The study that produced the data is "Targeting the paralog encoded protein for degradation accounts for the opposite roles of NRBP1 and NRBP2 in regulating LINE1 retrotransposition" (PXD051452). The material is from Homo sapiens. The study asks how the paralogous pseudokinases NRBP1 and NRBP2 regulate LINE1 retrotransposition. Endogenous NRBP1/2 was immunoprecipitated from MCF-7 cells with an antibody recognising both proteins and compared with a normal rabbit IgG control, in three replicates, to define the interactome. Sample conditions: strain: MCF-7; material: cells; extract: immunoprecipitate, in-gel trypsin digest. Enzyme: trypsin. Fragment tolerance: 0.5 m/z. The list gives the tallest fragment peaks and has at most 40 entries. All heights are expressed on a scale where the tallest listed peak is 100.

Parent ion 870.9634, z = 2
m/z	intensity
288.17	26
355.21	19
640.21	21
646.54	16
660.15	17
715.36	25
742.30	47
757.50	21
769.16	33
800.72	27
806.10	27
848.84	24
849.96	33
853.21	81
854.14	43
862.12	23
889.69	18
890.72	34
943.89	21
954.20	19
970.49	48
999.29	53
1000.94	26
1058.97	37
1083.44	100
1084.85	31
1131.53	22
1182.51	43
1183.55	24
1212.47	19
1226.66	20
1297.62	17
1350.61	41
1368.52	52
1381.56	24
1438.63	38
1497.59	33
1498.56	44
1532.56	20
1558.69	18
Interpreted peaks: 742.30 (y7), 862.12 (precursor-H2O^2+), 970.49 (y9), 999.29 (b9), 1226.66 (b11), 1297.62 (b12), 1350.61 (b13-H2O), 1368.52 (b13), 1497.59 (b14)
Candidate: [Delta:H(2)C(2)]-M[Oxidation]IASQVVDINLAAEPK
Assignment confidence: toss-up
Observed mass: 1739.912 Da